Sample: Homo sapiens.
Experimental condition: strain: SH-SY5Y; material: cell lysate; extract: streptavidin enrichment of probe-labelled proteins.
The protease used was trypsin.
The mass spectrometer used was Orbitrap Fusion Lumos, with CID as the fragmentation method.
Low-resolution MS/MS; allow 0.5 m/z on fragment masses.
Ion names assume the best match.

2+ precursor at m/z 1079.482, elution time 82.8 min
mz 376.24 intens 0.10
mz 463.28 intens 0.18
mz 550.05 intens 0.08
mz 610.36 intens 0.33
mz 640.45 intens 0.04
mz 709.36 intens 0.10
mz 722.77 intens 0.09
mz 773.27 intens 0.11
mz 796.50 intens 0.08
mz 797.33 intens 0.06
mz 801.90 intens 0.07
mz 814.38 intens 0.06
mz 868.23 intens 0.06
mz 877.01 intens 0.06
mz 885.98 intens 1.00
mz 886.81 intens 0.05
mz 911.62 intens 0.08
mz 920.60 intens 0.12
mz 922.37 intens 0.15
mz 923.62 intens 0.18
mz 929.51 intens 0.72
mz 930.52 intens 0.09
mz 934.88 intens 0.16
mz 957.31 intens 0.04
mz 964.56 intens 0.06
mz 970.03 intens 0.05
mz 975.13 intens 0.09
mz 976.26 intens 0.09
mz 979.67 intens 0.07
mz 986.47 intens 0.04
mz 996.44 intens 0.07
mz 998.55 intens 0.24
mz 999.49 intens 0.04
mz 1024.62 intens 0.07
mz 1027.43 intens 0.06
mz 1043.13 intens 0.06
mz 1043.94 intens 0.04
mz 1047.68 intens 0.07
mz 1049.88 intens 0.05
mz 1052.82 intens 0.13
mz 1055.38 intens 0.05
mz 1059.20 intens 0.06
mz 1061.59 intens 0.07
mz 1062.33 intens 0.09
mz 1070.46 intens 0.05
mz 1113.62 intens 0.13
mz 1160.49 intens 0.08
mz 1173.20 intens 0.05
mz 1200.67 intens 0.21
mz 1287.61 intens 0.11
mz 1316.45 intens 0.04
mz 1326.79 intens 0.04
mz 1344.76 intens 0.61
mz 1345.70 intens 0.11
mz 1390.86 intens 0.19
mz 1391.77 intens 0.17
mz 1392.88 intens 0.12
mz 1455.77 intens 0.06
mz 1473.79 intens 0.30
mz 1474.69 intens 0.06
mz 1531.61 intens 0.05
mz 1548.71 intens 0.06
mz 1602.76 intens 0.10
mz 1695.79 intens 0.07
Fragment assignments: 376.24 is y1; 463.28 is y2; 610.36 is y3; 709.36 is y4; 796.50 is b7-H2O; 801.90 is y12++; 814.38 is b7; 885.98 is y14++; 920.60 is y15-H2O++; 929.51 is y15++; 986.47 is y16++; 998.55 is y6; 999.49 is y6 iso1; 1027.43 is b10-H2O; 1070.46 is precursor-H2O++; 1113.62 is y7; 1160.49 is b11; 1200.67 is y8; 1287.61 is y9; 1326.79 is y10-H2O; 1344.76 is y10; 1345.70 is y10 iso1; 1455.77 is y11-H2O; 1473.79 is y11; 1474.69 is y11 iso1; 1531.61 is b14-NH3; 1548.71 is b14; 1602.76 is y12; 1695.79 is b15
Proposed peptides:
#1 WNSPAEEGSSDC[Carbamidomethyl]EVFSK[TMT6plex] (99%)
Chemical formula: C89[13C]4H137N22[15N]O34S
Bond coverage: 14 of 16
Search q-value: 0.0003
From protein: Heat shock 70 kDa protein 4 (HSPA4, P34932)
Position in protein: 406-422
Precursor neutral mass: 2156.949 Da
Residues the ladder does not order: P4-A5, C12-E13